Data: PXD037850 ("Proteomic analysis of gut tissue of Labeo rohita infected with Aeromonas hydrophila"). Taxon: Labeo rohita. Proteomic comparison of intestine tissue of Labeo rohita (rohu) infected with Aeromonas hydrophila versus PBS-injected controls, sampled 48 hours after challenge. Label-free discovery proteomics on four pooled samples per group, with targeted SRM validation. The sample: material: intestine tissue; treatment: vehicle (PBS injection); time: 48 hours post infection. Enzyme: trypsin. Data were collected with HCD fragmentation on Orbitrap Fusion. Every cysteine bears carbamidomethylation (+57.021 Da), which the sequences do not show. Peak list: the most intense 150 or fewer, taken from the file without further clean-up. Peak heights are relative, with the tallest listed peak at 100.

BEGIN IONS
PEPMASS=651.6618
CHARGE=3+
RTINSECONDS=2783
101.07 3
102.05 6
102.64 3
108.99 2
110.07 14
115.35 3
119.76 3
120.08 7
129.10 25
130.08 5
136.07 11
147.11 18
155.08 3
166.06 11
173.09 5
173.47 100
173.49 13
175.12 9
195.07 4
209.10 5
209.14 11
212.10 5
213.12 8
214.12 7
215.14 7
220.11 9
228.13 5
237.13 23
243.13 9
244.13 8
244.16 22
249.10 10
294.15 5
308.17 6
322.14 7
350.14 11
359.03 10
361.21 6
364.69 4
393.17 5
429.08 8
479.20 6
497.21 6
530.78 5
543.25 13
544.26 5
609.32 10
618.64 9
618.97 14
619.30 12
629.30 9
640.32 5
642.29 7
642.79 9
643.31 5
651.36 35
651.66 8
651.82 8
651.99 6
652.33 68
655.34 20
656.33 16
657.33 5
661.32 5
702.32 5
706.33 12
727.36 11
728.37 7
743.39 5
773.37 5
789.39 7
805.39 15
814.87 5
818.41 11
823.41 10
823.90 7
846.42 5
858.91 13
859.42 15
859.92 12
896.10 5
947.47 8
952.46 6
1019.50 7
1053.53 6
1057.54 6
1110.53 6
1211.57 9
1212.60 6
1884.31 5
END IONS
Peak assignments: 147.11: y1 +K; 661.32: y6; 1110.53: y10; 1211.57: y11 +T; 823.41: y15 2+; 858.91: y16 2+ +A; 618.64: y17 3+ +H; 237.13: b2 +VH; 308.17: b3 +A; 629.30: b6 +TGY; 129.10: y1-H2O; 130.08: y1-NH3; 643.31: y6-H2O; 209.14: a2; 651.66: p 3+; 110.07: immonium H; 120.08: immonium F; 136.07: immonium Y; 618.97: y17 3+ isotope; 619.30: y17 3+ 2nd isotope; 651.99: p 3+ isotope; 823.90: y15 2+ isotope; 859.42: y16 2+ isotope; 859.92: y16 2+ 2nd isotope
Top candidate: VHATGYITSSFKDDGNLK [0.90]
Chemical formula: C86H133N23O29 | Theoretical neutral mass: 1951.9640 Da | Matched intensity: 28% | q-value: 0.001 | Source protein: Amine oxidase (ROHU_015415, A0A498NNS7) | Location: 442-459 | Species: Labeo rohita | Observed mass: 1951.964 Da | Stretches of unproven order: T4-Y6, S9-K12, D13-L17